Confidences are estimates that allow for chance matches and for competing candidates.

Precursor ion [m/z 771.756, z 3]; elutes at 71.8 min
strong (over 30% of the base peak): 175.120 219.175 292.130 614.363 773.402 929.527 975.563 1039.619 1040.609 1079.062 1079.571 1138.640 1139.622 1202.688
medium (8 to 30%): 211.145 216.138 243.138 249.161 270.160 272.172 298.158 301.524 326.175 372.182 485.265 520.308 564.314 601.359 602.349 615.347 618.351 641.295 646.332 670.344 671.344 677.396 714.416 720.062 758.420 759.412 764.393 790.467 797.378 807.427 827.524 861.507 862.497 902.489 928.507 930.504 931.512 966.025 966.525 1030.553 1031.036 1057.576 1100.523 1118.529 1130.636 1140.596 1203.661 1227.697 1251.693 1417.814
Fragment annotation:
  175.120 y1 +R
  601.359 y5
  827.524 y7 +LI
  1039.619 y9 +PD
  520.308 y9++
  1202.688 y10 +Y
  1417.814 y12 +SK
  966.025 y17++
  1030.553 y18++ +E
  1079.062 y19++ +P
  797.378 b7
  928.507 y16-H2O++
  326.175 internal PDL
  966.525 y17++ iso1
  1079.571 y19++ iso1
Proposed sequence: [Carbamidomethyl]-VPEGLEDVSKYPDLIAELLR (confidence 85%)
Modifications: carbamidomethylation on the N-terminus | Chemical formula: C104H169N25O34 | Monoisotopic mass: 2312.2264 Da | Backbone bonds with an ion: 10 of 19 | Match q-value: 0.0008 | Precursor neutral mass: 2312.246 Da | Order taken from the database: G4-D7, S9-K10, P12-D13, A16-L19

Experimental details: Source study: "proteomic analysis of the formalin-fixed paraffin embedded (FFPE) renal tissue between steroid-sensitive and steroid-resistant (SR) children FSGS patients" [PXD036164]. Taxon: Homo sapiens. Sample conditions: material: kidney biopsy, formalin-fixed paraffin-embedded; clinical group: focal segmental glomerulosclerosis (children). Digestion enzyme: trypsin. Peptides were fragmented with HCD and the spectra were recorded on Q Exactive HF.